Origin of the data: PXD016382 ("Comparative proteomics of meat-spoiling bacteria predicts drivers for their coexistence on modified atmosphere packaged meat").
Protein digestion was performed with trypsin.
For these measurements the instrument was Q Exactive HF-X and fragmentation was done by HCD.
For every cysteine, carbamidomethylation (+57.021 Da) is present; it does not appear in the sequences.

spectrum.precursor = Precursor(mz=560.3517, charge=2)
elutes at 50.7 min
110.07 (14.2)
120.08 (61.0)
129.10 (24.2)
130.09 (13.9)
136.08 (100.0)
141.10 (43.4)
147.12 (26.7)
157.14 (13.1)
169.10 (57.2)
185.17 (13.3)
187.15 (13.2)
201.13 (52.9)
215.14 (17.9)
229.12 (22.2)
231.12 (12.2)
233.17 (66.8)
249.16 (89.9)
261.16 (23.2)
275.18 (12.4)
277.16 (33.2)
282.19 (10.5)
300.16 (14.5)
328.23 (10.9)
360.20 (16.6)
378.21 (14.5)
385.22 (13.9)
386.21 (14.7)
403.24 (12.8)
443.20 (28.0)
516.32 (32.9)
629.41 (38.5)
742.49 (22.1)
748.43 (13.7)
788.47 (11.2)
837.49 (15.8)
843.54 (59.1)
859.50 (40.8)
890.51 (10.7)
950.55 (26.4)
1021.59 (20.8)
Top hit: LYTLLLQQK
Estimated confidence: 99%
PTMs: none
Molecular formula: C53H90N12O14
Error: +16.9 ppm
Bond coverage: 7 of 8
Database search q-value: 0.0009
Ions assigned:
- y1, 147.12
- y2, 275.18
- y3, 403.24
- y4, 516.32
- y5, 629.41
- y6, 742.49
- y7, 843.54
- b2, 277.16
- b3, 378.21
- y1-H2O, 129.10
- y1-NH3, 130.09
- y3-H2O, 385.22
- y3-NH3, 386.21
- b3-H2O, 360.20
- a2, 249.16
- int(TL-CO), 187.15
- int(TL), 215.14
- int(TLL), 328.23
- imm. Y, 136.08